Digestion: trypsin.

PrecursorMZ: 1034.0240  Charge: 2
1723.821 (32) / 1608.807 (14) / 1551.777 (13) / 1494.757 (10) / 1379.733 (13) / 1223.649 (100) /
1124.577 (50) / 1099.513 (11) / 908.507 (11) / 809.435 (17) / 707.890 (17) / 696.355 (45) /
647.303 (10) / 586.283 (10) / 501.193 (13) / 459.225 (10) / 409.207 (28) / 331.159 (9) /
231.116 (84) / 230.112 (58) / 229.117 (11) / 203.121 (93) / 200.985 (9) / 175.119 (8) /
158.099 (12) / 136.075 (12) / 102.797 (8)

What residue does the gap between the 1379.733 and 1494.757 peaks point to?
A gap of 115.024 fits asparagine (N) with deamidation, residue mass 115.027.

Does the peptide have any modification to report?
Yes. The peptide carries the following: deamidation on N7.

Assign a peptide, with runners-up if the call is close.
MVIDGGN(deam)GVVDTVISSIFDK (prob. 99%)

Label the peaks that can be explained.
- a(2), 203.12
- internal-ID, 229.12
- b(2), 231.12
- y(3), 409.21
- b(4), 459.23
- y(6), 696.36
- y(7), 809.44
- y(8), 908.51
- y(10), 1124.58
- y(11), 1223.65
- y(13), 1379.73
- y(14), 1494.76
- y(15), 1551.78
- y(16), 1608.81
- y(17), 1723.82

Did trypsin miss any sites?
Zero.

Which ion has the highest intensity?
m/z 1223.649 is assigned as y(11), that is, the last 11 residues (VDTVISSIFDK), charge 1+.

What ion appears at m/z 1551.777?
The signal at m/z 1551.777 corresponds to y(15), namely the last 15 residues (GNGVVDTVISSIFDK), charge 1+.

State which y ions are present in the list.
y3, y6, y7, y8, y10, y11, y13, y14, y15, y16 and y17.